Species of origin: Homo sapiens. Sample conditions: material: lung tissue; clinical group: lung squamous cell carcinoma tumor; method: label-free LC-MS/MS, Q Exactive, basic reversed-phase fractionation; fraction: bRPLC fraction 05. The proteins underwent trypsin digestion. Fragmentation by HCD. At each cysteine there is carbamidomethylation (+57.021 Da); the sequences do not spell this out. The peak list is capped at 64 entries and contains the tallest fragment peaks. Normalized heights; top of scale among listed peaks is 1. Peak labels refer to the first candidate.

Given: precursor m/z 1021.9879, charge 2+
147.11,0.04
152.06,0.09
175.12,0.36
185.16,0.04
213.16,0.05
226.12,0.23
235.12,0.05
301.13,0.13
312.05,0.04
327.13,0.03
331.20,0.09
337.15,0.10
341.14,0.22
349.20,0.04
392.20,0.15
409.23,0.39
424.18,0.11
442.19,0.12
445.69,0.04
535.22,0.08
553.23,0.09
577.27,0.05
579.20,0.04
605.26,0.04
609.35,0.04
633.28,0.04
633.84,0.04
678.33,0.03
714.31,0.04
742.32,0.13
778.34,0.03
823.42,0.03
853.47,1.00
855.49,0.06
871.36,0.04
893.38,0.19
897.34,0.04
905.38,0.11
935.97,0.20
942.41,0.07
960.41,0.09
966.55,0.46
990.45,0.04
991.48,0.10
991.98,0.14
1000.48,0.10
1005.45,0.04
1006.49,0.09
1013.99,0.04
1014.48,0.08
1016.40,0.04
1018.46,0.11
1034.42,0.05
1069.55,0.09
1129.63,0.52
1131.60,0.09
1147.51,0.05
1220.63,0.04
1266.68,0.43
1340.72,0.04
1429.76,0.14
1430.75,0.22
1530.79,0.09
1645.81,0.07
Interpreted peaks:
| m/z | ion |
|---|---|
| 175.12 | y1 |
| 409.23 | y3 |
| 609.35 | y5 |
| 853.47 | y7 |
| 966.55 | y8 |
| 1129.63 | y9 |
| 1266.68 | y10 |
| 633.84 | y10++ |
| 1429.76 | y11 |
| 1530.79 | y12 |
| 1645.81 | y13 |
| 823.42 | y13++ |
| 935.97 | y15++ |
| 392.20 | y3-NH3 |
| 897.34 | b7-NH3 |
| 226.12 | int. PQ |
| 235.12 | int. PH |
| 301.13 | int. YH |
| 341.14 | int. PQD |
| 442.19 | int. PQDT |
| 742.32 | int. PQDTYH |
Best match: (+43.01)-EPQDTYHYLPFSLPHR (99%)
Formula: C94H131N25O27; Monoisotopic mass: 2041.9646 Da; Error: -1.7 ppm; Explained intensity: 62%; Bonds covered: 11 of 15; Protein: Clusterin (CLU, P10909); Residues: 199-214; Species: Homo sapiens; Neutral mass: 2041.961 Da; Residues whose order the peaks leave open: P2-Q3, P10-F11, S12-L13, P14-H15